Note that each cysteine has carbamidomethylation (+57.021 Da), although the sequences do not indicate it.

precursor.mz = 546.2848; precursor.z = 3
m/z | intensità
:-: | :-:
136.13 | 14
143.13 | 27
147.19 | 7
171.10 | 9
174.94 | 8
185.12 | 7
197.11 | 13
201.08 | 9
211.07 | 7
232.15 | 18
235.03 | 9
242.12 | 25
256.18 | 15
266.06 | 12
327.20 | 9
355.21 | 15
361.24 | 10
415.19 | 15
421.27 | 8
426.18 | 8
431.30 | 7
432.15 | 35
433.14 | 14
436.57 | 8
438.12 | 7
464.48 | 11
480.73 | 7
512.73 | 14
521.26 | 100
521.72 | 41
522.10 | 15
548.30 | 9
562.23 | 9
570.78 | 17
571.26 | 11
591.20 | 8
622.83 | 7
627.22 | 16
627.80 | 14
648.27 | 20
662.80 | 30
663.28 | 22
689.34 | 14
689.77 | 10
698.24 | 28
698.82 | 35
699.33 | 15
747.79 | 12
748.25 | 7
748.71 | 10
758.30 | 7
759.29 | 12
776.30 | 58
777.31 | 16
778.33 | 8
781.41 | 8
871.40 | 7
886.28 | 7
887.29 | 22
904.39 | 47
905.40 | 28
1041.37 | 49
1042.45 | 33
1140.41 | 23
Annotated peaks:
232.15 y2
361.24 y3
432.15 y4
648.27 y6
776.30 y7
904.39 y8
1041.37 y9
521.26 y9++
1140.41 y10
570.78 y10++
627.22 y11++
662.80 y12++
698.82 y13++
747.79 y14++
143.13 b2
242.12 b3
431.30 b9++
415.19 y4-NH3
758.30 y7-H2O
759.29 y7-NH3
689.34 y13-H2O++
433.14 y4 isotope
777.31 y7 isotope
905.40 y8 isotope
1042.45 y9 isotope
Top hit: AAVAALVHQQTDAEGR (confidence 0.99)
Mass error: -0.2 ppm; Explained intensity: 59%; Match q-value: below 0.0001; Source protein: magnesium chelatase (Tery_3224, Q10ZI2); Location: 835-850; Species: Trichodesmium erythraeum; Precursor neutral mass: 1635.833 Da

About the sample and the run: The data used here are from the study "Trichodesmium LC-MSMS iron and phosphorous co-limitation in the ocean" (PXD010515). Species: Trichodesmium erythraeum IMS101. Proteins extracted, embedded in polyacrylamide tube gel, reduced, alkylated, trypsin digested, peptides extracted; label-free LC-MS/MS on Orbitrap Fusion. The sample: strain: IMS101. Enzyme: trypsin. Spectrometer: Orbitrap Fusion. Fragment tolerance: 0.5 m/z.